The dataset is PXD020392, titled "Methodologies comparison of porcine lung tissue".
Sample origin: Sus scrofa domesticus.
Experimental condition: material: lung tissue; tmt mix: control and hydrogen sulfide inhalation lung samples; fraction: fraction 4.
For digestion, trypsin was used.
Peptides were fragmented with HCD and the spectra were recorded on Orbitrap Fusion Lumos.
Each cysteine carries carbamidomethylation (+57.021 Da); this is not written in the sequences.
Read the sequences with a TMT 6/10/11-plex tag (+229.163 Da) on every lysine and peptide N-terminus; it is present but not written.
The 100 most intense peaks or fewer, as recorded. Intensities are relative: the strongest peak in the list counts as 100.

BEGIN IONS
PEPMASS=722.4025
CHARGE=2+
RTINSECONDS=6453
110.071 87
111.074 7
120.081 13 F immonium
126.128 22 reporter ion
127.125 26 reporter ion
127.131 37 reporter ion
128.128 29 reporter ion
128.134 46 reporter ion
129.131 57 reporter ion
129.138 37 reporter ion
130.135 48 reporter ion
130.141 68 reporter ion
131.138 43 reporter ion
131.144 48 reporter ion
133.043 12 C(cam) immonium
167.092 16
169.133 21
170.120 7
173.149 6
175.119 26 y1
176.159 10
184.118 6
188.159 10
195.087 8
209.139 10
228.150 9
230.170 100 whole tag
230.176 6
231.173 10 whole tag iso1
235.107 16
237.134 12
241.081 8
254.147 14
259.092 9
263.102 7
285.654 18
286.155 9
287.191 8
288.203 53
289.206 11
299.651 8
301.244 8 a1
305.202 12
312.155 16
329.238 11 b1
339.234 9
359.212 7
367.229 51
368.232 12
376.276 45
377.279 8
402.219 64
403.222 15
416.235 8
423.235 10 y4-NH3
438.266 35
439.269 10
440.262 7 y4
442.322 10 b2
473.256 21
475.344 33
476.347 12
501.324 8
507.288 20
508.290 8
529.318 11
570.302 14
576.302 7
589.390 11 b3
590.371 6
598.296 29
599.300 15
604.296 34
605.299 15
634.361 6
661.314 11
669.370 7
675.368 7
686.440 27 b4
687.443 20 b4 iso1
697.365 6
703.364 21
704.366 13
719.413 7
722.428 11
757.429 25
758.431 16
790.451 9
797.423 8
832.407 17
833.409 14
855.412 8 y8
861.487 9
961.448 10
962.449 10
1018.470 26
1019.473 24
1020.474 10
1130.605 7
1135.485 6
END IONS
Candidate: VLFPGCTPPAR - strong
Chemical formula: C63[13C]4H107N16[15N]O16S
Monoisotopic mass: 1442.7907 Da
Share of listed intensity explained: 38%
Bonds covered: 6 of 10
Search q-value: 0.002
Neutral mass: 1442.790 Da
Residues whose order the peaks leave open: G5-T7, P8-A10
Probably co-isolated: HACVPVDFEEVHVSSNADEEDIR/4 at m/z 721.59, with y2 288.203, b2 438.266, b3 598.296, y5 661.314, b4 697.365, y10 1135.485